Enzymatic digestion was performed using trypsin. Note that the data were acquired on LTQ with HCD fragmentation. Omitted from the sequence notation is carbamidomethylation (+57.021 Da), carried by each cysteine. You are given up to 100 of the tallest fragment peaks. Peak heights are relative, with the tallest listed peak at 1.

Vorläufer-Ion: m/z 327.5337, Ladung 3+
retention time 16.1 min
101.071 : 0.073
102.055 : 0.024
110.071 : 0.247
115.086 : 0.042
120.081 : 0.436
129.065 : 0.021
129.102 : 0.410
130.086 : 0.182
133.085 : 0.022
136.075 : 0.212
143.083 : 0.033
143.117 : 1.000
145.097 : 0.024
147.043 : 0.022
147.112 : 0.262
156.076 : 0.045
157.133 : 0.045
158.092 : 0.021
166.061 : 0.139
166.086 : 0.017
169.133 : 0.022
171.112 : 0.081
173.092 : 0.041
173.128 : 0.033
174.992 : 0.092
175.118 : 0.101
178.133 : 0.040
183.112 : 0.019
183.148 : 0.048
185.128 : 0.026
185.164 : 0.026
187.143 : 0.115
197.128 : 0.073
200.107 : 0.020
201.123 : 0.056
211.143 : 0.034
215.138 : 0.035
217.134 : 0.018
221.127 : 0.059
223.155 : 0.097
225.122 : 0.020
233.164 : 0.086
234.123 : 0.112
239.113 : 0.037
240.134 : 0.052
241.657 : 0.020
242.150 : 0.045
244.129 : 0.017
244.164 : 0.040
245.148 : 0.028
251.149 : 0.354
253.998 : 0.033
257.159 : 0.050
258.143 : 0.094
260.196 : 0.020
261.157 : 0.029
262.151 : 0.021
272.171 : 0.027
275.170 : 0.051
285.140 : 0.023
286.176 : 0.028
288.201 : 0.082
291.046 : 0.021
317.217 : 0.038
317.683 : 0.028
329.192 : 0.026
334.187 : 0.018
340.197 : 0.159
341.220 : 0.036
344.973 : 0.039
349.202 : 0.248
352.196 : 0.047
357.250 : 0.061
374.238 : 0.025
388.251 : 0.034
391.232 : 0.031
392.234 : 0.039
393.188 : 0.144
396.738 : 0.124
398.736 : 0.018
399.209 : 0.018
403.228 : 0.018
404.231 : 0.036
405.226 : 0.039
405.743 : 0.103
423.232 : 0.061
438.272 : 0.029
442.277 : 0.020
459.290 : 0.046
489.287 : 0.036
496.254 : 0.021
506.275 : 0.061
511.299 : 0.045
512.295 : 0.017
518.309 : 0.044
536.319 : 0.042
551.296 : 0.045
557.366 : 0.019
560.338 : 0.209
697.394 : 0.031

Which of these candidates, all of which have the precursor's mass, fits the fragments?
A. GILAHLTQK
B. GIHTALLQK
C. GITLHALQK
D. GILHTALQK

Answer: D
The b and y ions that match come to 6 for A, 5 for B, 6 for C and 9 for D.

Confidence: near certain
Fragment annotation: imm Q at 101.071, imm H at 110.071, y1-H2O at 129.102, y1-NH3 at 130.086, a2 at 143.117, y1 at 147.112, b2 at 171.112, y2-H2O at 257.159, y2-NH3 at 258.143, y2 at 275.170, internal TAL at 286.176, internal LHT-H2O at 334.187, y6-H2O++ at 340.197, y6++ at 349.202, internal LHT at 352.196, y3 at 388.251, y7-H2O++ at 396.738, y7++ at 405.743, internal LHTA at 423.232, y4 at 459.290, y5 at 560.338, y6 at 697.394